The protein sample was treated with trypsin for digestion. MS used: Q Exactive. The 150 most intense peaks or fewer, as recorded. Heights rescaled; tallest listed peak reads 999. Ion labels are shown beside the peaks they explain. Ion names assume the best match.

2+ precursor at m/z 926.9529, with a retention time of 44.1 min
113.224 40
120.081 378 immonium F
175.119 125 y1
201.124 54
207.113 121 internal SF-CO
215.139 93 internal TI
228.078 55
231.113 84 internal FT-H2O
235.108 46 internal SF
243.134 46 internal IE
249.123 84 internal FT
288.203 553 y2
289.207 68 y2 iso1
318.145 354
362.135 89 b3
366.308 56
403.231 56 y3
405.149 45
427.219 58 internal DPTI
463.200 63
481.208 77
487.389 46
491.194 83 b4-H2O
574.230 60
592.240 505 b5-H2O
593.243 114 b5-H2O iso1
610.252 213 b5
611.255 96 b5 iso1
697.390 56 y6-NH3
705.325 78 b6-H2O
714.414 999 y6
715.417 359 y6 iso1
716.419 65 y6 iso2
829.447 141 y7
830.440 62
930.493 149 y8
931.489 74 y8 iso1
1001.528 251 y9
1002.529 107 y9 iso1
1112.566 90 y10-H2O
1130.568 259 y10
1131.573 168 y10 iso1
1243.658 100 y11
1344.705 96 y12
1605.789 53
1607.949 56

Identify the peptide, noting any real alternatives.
{"(-17.03)-QYSFTIEATDPTIDLR": "99%"}

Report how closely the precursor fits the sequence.
That is an error of +1.2 ppm, since the calculated m/z is 926.9518.

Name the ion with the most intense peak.
m/z 714.414 is y6: the last 6 residues (PTIDLR), charge 1+.